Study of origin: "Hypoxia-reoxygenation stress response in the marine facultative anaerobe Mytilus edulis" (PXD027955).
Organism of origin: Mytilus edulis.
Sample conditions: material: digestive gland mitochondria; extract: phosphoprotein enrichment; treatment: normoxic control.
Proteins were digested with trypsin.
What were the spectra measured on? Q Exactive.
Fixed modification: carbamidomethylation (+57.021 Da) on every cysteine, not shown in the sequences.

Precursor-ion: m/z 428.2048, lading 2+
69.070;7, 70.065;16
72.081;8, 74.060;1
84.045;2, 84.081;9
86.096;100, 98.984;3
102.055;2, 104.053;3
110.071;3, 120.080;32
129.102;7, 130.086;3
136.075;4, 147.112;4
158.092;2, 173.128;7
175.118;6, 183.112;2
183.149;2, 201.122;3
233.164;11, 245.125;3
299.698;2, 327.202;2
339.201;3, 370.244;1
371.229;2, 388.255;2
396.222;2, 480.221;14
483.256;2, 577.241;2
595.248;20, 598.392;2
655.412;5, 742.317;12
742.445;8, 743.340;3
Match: IFDSMSR (prob. 99%)
Modifications: none; Calculated monoisotopic mass: 854.3956 Da; Mass error: -0.7 ppm; Intensity explained: 64%; Bond coverage: 4 of 6; Protein: isocitrate dehydrogenase (NAD(+)) (MEDL_51462, A0A8S3TZL8); Protein positions: 85-91; Species: Mytilus edulis; Stretches of unproven order: S4-S6
Fragment assignments: 175.118 -> y1 +R; 480.221 -> y4 +SMS; 595.248 -> y5 +D; 742.317 -> y6 +F; 158.092 -> y1-NH3; 245.125 -> y2-NH3; 577.241 -> y5-H2O; 233.164 -> a2; 86.096 -> imm(L/I); 104.053 -> imm(M); 120.080 -> imm(F)